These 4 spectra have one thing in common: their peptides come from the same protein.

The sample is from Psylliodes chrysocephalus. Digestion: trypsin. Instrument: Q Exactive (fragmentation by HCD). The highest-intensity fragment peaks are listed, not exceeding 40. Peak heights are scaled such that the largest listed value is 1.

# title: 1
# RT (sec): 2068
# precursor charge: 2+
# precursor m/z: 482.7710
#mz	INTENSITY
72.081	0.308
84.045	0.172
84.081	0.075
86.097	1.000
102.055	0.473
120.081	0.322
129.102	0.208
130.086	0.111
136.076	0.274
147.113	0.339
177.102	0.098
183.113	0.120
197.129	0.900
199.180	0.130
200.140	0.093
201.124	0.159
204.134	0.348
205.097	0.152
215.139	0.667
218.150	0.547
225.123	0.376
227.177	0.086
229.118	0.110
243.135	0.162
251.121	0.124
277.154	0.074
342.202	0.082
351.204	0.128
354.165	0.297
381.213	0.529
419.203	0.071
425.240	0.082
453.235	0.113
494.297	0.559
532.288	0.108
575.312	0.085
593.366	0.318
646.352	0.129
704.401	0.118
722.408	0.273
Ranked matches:
1) ELEVLYAK, 99%
Identified fragments: immonium V (72.081) | immonium E-18 (84.045) | immonium K-17 (84.081) | immonium L/I (86.097) | a1 (102.055) | y1-18 (129.102) | y1-17 (130.086) | immonium Y (136.076) | y1 (147.113) | y2-18 (200.140) | y2-17 (201.124) | a2 (215.139) | y2 (218.150) | b2-18 (225.123) | int(EV) (229.118) | b2 (243.135) | int(LY) (277.154) | int(LEV) (342.202) | b3-18 (354.165) | y3 (381.213) | b4-18 (453.235) | y4 (494.297) | y5 (593.366) | y6-18 (704.401) | y6 (722.408)

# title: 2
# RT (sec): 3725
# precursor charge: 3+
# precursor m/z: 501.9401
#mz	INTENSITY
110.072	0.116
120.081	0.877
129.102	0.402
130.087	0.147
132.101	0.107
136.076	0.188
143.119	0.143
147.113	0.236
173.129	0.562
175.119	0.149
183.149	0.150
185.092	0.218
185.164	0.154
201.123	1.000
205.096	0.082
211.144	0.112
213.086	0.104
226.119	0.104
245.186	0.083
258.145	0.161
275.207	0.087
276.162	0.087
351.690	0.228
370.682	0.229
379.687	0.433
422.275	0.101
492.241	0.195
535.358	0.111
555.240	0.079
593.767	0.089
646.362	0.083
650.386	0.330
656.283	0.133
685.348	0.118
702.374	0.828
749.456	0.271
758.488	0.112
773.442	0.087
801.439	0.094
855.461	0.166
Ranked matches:
1) DPLNDTVVDLFKK, 99%
Identified fragments: immonium F (120.081) | y1-18 (129.102) | y1-17 (130.087) | y1 (147.113) | a2 (185.092) | b2 (213.086) | y2 (275.207) | y3 (422.275) | y4 (535.358) | b5 (555.240) | y11^2 (646.362) | y5 (650.386) | b6 (656.283) | y6 (749.456)

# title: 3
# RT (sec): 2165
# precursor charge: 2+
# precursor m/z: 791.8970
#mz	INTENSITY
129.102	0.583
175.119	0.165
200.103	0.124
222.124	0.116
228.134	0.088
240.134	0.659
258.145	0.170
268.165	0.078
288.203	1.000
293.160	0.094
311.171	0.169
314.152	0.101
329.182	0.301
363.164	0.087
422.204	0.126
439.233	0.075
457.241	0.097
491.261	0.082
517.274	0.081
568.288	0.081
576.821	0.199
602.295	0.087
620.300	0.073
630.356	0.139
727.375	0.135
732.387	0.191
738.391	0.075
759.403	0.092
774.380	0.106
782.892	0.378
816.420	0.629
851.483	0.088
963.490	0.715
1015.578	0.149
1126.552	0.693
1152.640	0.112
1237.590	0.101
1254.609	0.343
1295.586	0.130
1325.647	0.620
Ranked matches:
1) EKAQYFGELNDLR, 99%
Identified fragments: y1 (175.119) | int(AQ) (200.103) | int(LN) (228.134) | b2-18 (240.134) | b2 (258.145) | y2 (288.203) | b3-18 (311.171) | b3 (329.182) | int(AQY) (363.164) | b4-18 (439.233) | b4 (457.241) | int(KAQY) (491.261) | y4 (517.274) | b5-18 (602.295) | b5 (620.300) | y5 (630.356) | y12^2 (727.375) | y6 (759.403) | p-18^2 (782.892) | y7 (816.420) | y8 (963.490) | y9 (1126.552) | y10-17 (1237.590) | y10 (1254.609) | b11 (1295.586) | y11 (1325.647)

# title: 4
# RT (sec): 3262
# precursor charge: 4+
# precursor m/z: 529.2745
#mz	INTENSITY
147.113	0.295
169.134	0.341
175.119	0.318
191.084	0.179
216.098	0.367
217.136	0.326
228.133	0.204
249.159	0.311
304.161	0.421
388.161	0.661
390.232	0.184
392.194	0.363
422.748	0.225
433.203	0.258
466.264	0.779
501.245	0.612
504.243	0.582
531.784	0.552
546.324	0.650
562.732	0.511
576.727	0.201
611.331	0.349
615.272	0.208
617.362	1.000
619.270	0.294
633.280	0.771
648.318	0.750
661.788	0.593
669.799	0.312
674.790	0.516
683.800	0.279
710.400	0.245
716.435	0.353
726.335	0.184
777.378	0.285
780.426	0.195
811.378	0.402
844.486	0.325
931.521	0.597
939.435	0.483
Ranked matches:
1) SYHIFYQIMSGAVAGVKDK, 99%
Identified fragments: y1 (147.113) | int(SGA) (216.098) | int(GAV) (228.133) | b3 (388.161) | y3 (390.232) | y9^2 (422.748) | y10^2 (466.264) | b4 (501.245) | y11^2 (531.784) | y5 (546.324) | y6 (617.362) | b5 (648.318) | y7 (716.435) | b6 (811.378) | y9 (844.486) | y10 (931.521) | b7 (939.435)

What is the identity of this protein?
Myosin heavy chain, muscle (PSYICH_LOCUS1747, A0A9P0CBR1).